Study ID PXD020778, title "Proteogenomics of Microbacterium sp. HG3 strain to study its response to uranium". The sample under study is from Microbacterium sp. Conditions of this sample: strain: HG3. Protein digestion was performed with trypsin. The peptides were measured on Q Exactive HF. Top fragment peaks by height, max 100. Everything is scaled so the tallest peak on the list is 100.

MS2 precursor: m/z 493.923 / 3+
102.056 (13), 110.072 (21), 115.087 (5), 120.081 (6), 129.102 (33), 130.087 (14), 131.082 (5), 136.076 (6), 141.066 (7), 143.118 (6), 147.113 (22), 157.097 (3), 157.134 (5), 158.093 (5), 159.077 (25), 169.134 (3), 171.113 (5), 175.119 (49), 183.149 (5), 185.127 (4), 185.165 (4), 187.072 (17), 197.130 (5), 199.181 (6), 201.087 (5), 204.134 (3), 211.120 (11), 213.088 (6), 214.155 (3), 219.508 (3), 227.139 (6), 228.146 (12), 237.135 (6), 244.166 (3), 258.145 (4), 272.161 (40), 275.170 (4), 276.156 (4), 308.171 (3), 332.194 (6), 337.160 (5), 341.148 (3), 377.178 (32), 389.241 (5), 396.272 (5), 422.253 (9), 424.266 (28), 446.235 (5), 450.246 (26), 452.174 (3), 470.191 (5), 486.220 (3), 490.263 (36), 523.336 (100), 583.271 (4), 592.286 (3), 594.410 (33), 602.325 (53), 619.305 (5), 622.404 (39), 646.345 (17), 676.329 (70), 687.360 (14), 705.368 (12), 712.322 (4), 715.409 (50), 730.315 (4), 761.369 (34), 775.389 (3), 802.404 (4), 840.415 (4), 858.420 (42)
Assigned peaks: y1+ +R 175.119 | y3+ +SD 377.178 | y4+ +L 490.263 | y5+ +E 619.305 | y6+ +G 676.329 | y7+ +V 775.389 | b4+ 337.160 | b5+ +L 450.246 | b8+ +PGT 705.368 | y1-NH3+ 158.093 | y8-H2O+ 858.420 | b8-H2O+ 687.360 | a2+ 115.087 | a5+ 422.253 | internal-GTV 258.145 | internal-GHL 308.171 | imm(E) 102.056 | imm(H) 110.072
Rank 1: AAGHLPGTVGELSDR [0.99]
Formula: C62H102N20O22
Monoisotopic mass: 1478.7478 Da
Share of listed intensity explained: 34%
Likely interfering peptide: TGILGVNGAGK (2+, m/z 493.79): y1+ 147.113 | b2+ 159.077 | y2+ 204.134 | b3+ 272.161 | y3+ 275.170 | y4+ 332.194 | y5+ 446.235 | y7+ 602.325 | y8+ 715.409